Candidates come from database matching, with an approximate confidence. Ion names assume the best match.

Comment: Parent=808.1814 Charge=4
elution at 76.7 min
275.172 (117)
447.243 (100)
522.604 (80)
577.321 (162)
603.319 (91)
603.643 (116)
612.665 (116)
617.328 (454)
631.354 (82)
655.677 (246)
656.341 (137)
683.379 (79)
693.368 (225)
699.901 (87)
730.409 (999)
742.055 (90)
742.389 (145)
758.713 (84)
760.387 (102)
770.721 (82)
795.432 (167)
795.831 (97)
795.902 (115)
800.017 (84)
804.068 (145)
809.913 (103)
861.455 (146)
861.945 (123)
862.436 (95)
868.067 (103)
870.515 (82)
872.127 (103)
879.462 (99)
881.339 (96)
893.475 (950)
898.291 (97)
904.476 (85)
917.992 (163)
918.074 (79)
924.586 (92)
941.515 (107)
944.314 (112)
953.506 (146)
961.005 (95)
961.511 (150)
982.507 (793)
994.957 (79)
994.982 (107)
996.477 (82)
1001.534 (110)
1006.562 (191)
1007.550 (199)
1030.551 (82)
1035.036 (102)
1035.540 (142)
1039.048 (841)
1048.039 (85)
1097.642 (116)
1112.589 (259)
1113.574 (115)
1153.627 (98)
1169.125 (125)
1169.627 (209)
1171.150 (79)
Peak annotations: 275.172: y3; 617.328: y6; 730.409: y7; 893.475: y8; 447.243: y8^2; 1006.562: y9; 1153.627: y10; 577.321: y10^2; 760.387: y21^3; 861.455: b18^2; 917.992: b19^2; 982.507: b20^2; 1039.048: b21^2; 1112.589: b22^2; 742.055: b22^3; 1169.125: b23^2; 1030.551: b21-NH3^2; 742.389: b22^3 M+1; 1169.627: b23^2 M+1
Shortlist:
* GVPVKVTNVGDGTTHSTALELFLYLNEVAGK [0.90]
Modifications: none
Molecular formula: C145H233N37O46
Monoisotopic mass: 3228.7030 Da
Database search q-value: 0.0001
From protein: Argininosuccinate synthase (ASS1, P14568)
Protein positions: 230-260
Taxon: Bos taurus
Measured neutral mass: 3228.696 Da
Order not shown by the fragments: G1-G10, D11-A18, N26-V28, A29-K31

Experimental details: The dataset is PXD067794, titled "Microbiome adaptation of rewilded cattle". The sample was sourced from Bos taurus. Sample details: material: feces; setting: rewilded free-ranging herd, forest and coastal foraging; extract: microbial cell protein, in-gel tryptic digest. Enzyme used for proteolysis: trypsin. Instrument for these spectra: timsTOF Pro.